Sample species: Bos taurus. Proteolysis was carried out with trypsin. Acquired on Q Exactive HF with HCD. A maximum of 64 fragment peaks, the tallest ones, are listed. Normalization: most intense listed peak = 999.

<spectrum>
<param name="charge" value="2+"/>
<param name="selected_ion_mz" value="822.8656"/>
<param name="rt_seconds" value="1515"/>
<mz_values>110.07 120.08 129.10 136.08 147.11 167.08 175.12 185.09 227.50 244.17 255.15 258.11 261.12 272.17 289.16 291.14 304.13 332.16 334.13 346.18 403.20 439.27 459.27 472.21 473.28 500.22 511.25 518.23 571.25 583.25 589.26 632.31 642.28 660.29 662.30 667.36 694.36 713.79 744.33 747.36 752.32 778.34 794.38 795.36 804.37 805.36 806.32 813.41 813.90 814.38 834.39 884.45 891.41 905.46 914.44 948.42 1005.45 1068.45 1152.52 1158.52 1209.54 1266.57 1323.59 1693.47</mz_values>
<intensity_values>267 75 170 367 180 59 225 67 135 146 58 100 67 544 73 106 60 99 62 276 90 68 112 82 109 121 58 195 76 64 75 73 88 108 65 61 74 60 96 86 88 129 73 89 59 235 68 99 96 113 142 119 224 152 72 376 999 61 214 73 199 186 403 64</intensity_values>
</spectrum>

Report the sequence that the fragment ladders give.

With a charge of 2+, the precursor at m/z 822.8656 amounts to 1643.717 Da as a neutral molecule.

The y ladder begins at 19.018 (water plus a proton) and is read from the C-terminus:
y1 175.12: +156.10 = R
y ion 289.16: +114.04 = tentatively N, or G + G
y ion 346.18: +57.02 = G
y ion 459.27: +113.09 = L/I
y ion 747.36: +288.09 = perhaps C(+57.02) + Q (order unknown)
y ion 834.39: +87.03 = S
y ion 891.41: +57.02 = G
y ion 948.42: +57.01 = G
y ion 1005.45: +57.03 = G
y ion 1152.52: +147.07 = F
y ion 1209.54: +57.02 = G
y ion 1266.57: +57.03 = G
y ion 1323.59: +57.02 = G
MH+ - last y ion: 321.13 = a gap, not read here

Together the steps give <gap 321.13>GGGFGGGS<gap 288.09>LG<gap 114.04>R, with each open stretch written as its mass. Mass does not tell L from I, so L stands for either.

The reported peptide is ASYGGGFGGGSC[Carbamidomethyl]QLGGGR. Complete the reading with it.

- ASY: calculated 321.132, observed 321.13
- C[Carbamidomethyl]Q: calculated 288.089, observed 288.09
- GG: calculated 114.043, observed 114.04
Peptide mass: 1643.711 Da (calculated).

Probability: 0.99
Fragment ions: y1 +R 175.12; y3 +GG 289.16; y4 +G 346.18; y5 +L 459.27; y7 +C[Carbamidomethyl]Q 747.36; y8 +S 834.39; y9 +G 891.41; y10 +G 948.42; y11 +G 1005.45; y12 +F 1152.52; y13 +G 1209.54; y14 +G 1266.57; y15 +G 1323.59; y15²⁺ 662.30; y17-H2O²⁺ 778.34; b3-H2O 304.13; immonium F 120.08; immonium Y 136.08